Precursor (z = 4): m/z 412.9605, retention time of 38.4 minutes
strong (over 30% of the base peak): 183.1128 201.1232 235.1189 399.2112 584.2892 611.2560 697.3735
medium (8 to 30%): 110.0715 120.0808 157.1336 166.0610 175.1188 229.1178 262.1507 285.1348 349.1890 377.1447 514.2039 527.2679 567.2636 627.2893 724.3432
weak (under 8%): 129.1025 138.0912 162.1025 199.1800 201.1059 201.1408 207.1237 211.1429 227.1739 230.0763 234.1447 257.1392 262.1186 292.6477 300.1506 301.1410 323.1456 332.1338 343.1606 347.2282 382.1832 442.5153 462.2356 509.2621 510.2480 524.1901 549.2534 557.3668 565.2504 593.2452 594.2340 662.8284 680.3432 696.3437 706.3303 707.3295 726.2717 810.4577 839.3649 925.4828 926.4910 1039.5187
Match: LDPHFNDILGQHSR
Confidence: confident
Other possibilities: n/a
Modifications: none
Formula: C72H109N23O22
Theoretical neutral mass: 1647.8118 Da
Precursor error: +0.7 ppm
Residues the ladder does not order: L1-D2, P3-F5
Fragment ions: 110.0715: imm H; 120.0808: imm F; 175.1188: y1; 199.1800: IL-CO internal; 201.1232: a2; 207.1237: PH-CO internal; 227.1739: IL internal; 229.1178: b2; 230.0763: ND internal; 235.1189: PH internal; 257.1392: HF-CO internal; 262.1186: FN internal; 262.1507: y2; 285.1348: HF internal; 292.6477: y5++; 323.1456: GQH internal; 343.1606: NDI internal; 349.1890: y6++; 377.1447: FND internal; 382.1832: y3-NH3; 399.2112: y3; 509.2621: y4-H2O; 514.2039: HFND internal; 527.2679: y4; 567.2636: y5-NH3; 584.2892: y5; 611.2560: PHFND internal; 680.3432: y6-NH3; 696.3437: a6; 697.3735: y6; 706.3303: b6-H2O; 724.3432: b6; 810.4577: y7; 839.3649: b7; 925.4828: y8; 926.4910: y8 isotope; 1039.5187: y9

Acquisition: The sample analysed here came from Homo sapiens. The experiment used HCD for fragmentation.